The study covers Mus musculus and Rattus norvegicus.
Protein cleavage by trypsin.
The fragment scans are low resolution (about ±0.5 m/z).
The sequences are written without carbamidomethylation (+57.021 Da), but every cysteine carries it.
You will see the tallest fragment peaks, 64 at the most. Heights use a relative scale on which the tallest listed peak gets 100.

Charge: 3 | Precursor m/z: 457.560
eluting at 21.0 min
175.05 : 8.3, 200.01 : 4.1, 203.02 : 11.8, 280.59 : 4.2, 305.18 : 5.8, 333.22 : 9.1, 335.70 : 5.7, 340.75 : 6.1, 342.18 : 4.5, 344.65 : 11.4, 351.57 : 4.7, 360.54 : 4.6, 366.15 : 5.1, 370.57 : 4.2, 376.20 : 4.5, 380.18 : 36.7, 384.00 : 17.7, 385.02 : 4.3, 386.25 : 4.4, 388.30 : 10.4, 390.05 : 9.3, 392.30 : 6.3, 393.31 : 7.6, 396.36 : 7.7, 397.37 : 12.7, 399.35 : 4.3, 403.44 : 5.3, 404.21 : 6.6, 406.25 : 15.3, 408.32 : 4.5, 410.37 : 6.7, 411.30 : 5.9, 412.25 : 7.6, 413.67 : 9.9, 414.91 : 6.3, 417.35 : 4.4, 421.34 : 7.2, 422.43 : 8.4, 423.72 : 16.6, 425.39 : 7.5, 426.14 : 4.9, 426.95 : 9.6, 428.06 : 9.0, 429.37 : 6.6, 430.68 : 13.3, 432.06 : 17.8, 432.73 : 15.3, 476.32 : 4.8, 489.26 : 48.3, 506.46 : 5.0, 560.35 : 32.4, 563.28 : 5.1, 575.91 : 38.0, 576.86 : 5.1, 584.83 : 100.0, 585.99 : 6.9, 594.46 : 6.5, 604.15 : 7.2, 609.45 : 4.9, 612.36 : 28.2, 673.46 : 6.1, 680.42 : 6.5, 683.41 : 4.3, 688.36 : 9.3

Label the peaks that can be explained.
[(175.05, "y1+"), (432.06, "y4+"), (489.26, "y5+"), (560.35, "y6+"), (688.36, "y7+"), (344.65, "y7++"), (380.18, "y8++"), (430.68, "y9++"), (584.83, "y13++"), (203.02, "b2+"), (612.36, "b7+"), (683.41, "b8+"), (406.25, "b9++"), (575.91, "y13-H2O++"), (333.22, "b8-H2O++"), (397.37, "b9-H2O++"), (432.73, "b10-H2O++")]

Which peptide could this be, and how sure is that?
  TTPGPGTAQAGDAAR: 99%

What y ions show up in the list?
y1, y4, y5, y6, y7, y8, y9 and y13.

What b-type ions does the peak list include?
b2, b7, b8 and b9.

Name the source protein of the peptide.
Synaptogyrin-3 (Syngr3, Q8R191, Mus musculus), residues 133 to 147.

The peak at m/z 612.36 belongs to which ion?
m/z 612.36 is identified as b7+, representing the first 7 residues (TTPGPGT), charge 1+.